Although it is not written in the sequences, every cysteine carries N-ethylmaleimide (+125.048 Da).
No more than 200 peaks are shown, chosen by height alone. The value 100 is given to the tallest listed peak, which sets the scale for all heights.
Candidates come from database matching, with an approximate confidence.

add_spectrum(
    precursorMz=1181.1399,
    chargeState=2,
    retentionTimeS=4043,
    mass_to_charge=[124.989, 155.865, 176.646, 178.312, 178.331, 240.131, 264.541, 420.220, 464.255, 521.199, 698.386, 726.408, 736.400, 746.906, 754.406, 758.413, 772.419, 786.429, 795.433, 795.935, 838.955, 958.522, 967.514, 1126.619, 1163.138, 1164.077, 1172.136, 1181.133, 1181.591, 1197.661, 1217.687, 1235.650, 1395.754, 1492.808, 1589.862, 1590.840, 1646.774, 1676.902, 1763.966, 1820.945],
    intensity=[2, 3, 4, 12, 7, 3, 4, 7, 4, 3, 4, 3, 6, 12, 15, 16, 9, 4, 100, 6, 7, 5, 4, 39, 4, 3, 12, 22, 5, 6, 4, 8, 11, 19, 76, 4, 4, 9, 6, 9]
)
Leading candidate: LGSIGLGSSPPPTAPATVGPAIASSR (confidence 90%)
Molecular formula: C103H173N29O34; Calculated monoisotopic mass: 2360.2700 Da; Mass error: -2.0 ppm; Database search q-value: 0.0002; Measured neutral mass: 2360.265 Da
Interpreted peaks:
y17^2+	795.433
y17	1589.862
y12	1126.619
prec^2+	1181.133
y16	1492.808
y8	758.413
b9-H2O	754.406
y16^2+	746.906
prec-H2O^2+	1172.136
y15	1395.754
y20	1820.945
y18	1676.902
b9	772.419
b14	1235.650
y18^2+	838.955
y4	420.220
y17^2+ 13C	795.935
y13	1197.661
y10	958.522
y21^2+	967.514
y15^2+	698.386
y17-H2O^2+	786.429
b3-H2O	240.131

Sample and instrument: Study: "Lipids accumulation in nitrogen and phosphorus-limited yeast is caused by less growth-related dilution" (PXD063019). The study's record names Yarrowia lipolytica and Rhodotorula toruloides. The enzyme used for digestion was trypsin. Precursors were fragmented using HCD.